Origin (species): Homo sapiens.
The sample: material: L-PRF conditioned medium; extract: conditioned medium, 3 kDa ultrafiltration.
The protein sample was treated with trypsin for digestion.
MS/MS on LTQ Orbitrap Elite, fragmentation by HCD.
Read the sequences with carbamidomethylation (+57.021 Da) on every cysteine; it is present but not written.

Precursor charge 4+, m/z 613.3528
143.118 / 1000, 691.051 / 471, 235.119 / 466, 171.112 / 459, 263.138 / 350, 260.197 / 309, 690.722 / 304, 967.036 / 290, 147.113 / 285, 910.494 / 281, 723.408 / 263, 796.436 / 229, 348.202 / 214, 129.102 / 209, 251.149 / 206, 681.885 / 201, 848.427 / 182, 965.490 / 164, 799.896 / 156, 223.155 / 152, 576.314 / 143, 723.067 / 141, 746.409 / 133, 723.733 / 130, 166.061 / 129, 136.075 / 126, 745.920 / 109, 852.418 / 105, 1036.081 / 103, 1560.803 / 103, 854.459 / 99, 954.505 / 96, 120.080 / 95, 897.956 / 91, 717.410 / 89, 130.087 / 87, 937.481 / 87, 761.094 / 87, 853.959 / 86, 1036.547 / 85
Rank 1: AVLPHILDTGAAGRNSYLEVLLK
Match confidence: almost certain
Modifications: none
Molecular formula: C111H184N30O32
Explained intensity: 75%
Protein match: Protein disulfide-isomerase A6 (PDIA6, Q15084)
Position in protein: 300-322
Species: Homo sapiens
Neutral mass: 2449.382 Da
Matched peaks: 129.102 = y1-H2O; 130.087 = y1-NH3; 136.075 = imm. Y; 143.118 = a2; 147.113 = y1; 171.112 = b2; 223.155 = internal HI-CO; 235.119 = internal PH; 251.149 = internal HI; 260.197 = y2; 348.202 = internal LPH; 576.314 = internal PHILD; 681.885 = y12++; 690.722 = y19+++; 691.051 = y19+++ isotope; 717.410 = y13++; 723.067 = y20+++; 723.408 = y20+++ isotope; 745.920 = y14++; 796.436 = y15++; 853.959 = y16++; 854.459 = y16++ isotope; 910.494 = y17++; 967.036 = y18++